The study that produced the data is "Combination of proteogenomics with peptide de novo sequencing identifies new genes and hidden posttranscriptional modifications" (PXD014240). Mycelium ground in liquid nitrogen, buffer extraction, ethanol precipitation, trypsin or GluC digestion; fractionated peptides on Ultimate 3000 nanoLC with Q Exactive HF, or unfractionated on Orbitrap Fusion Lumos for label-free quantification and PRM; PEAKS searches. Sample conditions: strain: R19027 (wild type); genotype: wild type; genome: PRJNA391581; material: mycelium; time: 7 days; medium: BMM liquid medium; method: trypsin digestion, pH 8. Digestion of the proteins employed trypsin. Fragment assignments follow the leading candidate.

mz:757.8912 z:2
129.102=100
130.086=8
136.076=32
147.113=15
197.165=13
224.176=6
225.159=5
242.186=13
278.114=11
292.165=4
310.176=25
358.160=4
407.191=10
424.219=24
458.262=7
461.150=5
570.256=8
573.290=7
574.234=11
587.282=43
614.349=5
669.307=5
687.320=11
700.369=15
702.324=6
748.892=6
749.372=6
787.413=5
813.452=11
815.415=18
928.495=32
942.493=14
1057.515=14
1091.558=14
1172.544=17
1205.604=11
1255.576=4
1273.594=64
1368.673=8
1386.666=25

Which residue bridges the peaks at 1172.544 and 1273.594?
Spacing 101.050 -> threonine (T), residue mass 101.048.

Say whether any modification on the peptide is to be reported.
No reportable modification.

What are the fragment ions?
147.113 = y_1, 310.176 = y_2, 424.219 = y_3, 587.282 = y_4, 700.369 = y_5, 813.452 = y_6, 942.493 = y_7, 1057.515 = y_8, 1172.544 = y_9, 1273.594 = y_10, 1386.666 = y_11, 242.186 = b_2, 458.262 = b_4, 573.290 = b_5, 702.324 = b_6, 815.415 = b_7, 928.495 = b_8, 1091.558 = b_9, 1205.604 = b_10, 1368.673 = b_11, 129.102 = y_1-H2O, 130.086 = y_1-NH3, 292.165 = y_2-H2O, 407.191 = y_3-NH3, 570.256 = y_4-NH3, 1255.576 = y_10-H2O, 224.176 = b_2-H2O, 225.159 = b_2-NH3, 748.892 = precursor-H2O²⁺, 749.372 = precursor-NH3²⁺, 278.114 = internal-YN, 358.160 = internal-DEL, 461.150 = internal-TDDE, 136.076 = imm(Y)

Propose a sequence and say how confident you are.
KLTDDELIYNYK
Probability: 99%

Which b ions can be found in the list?
b2, b4, b5, b6, b7, b8, b9, b10 and b11.

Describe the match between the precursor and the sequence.
Error in ppm: +0.9 (calculated m/z 757.8905).

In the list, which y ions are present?
y1, y2, y3, y4, y5, y6, y7, y8, y9, y10 and y11.